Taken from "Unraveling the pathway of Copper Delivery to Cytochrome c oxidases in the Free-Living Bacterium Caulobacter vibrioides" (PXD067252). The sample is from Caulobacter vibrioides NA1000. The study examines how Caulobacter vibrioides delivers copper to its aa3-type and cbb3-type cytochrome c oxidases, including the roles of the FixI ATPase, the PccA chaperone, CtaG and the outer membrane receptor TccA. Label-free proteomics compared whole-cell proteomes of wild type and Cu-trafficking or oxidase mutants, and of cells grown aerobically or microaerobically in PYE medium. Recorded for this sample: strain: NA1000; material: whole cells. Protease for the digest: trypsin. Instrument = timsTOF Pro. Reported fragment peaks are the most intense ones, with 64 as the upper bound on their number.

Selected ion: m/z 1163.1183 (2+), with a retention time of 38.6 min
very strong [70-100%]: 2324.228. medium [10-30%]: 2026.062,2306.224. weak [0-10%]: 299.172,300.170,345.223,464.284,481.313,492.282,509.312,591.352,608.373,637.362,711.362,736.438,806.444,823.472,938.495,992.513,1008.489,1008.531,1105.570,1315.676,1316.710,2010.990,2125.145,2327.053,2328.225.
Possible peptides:
1) QAVPLVQSDAPLVGTGM(+15.99)EAVVAR with an M+1 precursor, 0.90
Explained intensity: 77%
Precursor neutral mass: 2324.222 Da (M+1 peak)
Residues the ladder does not order: Q1-A2, P4-L5, A10-L12, V13-V20, V21-R23
Interpreted peaks: y3 +VAR = 345.223, y11 = 1105.570, y20 = 2026.062, y21 +V = 2125.145, b3 +QAV = 299.172, b5 +PL = 509.312, b6 +V = 608.373, b7 +Q = 736.438, b8 +S = 823.472, b9 +D = 938.495, b5-NH3 = 492.282, b6-NH3 = 591.352, b8-NH3 = 806.444, b10-NH3 = 992.513, a5 = 481.313, prec = 2324.228